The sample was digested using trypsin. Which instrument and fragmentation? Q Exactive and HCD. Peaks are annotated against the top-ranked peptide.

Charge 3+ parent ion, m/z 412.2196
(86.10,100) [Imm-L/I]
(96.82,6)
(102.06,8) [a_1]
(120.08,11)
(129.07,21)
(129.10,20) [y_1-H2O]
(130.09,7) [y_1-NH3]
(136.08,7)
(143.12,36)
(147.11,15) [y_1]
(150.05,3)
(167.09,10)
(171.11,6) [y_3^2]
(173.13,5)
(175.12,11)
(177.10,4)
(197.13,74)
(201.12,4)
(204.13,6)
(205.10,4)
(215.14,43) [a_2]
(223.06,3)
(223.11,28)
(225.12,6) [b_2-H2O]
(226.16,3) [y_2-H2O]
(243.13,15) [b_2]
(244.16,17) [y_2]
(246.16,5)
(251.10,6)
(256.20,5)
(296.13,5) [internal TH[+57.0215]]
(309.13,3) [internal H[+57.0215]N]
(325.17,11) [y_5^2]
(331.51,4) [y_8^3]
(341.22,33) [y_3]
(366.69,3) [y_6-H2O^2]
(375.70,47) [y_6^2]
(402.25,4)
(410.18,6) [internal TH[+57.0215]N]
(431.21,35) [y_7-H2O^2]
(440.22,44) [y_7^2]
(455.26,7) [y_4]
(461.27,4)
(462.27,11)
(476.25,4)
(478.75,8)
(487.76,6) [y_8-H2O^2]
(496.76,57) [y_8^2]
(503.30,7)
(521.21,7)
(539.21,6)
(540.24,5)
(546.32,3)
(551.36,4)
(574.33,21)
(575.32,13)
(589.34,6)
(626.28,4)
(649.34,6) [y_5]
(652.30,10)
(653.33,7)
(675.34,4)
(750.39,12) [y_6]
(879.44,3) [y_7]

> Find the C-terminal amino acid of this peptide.
Lysine [K].

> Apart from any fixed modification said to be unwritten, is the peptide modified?
Yes, the peptide carries carbamidomethylation on H6.

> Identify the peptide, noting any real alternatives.
EILETH[+57.0215]NPPK, probability 90%